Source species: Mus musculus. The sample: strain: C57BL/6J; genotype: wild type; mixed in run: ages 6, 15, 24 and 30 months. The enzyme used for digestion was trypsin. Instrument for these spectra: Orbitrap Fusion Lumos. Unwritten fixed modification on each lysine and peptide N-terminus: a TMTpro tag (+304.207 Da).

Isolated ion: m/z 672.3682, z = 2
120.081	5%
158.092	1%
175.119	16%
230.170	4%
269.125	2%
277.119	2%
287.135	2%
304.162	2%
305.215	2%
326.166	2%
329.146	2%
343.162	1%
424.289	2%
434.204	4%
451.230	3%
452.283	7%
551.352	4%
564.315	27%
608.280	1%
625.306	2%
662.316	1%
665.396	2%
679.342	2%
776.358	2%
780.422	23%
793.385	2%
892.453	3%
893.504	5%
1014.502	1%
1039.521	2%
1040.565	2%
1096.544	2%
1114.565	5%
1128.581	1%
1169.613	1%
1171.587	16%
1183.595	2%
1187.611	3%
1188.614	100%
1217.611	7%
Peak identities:
- 120.081: immonium F
- 158.092: y1-NH3
- 175.119: y1
- 277.119: internal-FE
- 287.135: y2-NH3
- 304.162: y2
- 305.215: tag ion
- 329.146: internal-VND
- 343.162: internal-NDI
- 424.289: a1
- 434.204: y3-NH3
- 451.230: y3
- 452.283: b1
- 551.352: b2
- 564.315: y4
- 662.316: y5-NH3
- 665.396: b3
- 679.342: y5
- 776.358: y6-NH3
- 780.422: b4
- 793.385: y6
- 892.453: y7
- 893.504: b5
- 1040.565: b6
- 1169.613: b7
Sequence: FVNDIFER, confident
Modifications: only the fixed ones | Molecular formula: C56[13C]7H95N13[15N]2O17 | Calculated monoisotopic mass: 1342.7206 Da | Mass error: +0.9 ppm | Share of listed intensity explained: 45% | Bonds covered: 7 of 7 | Observed mass: 1342.722 Da | Specificity: one end was not made by the enzyme | Order not fixed by the main ion series: none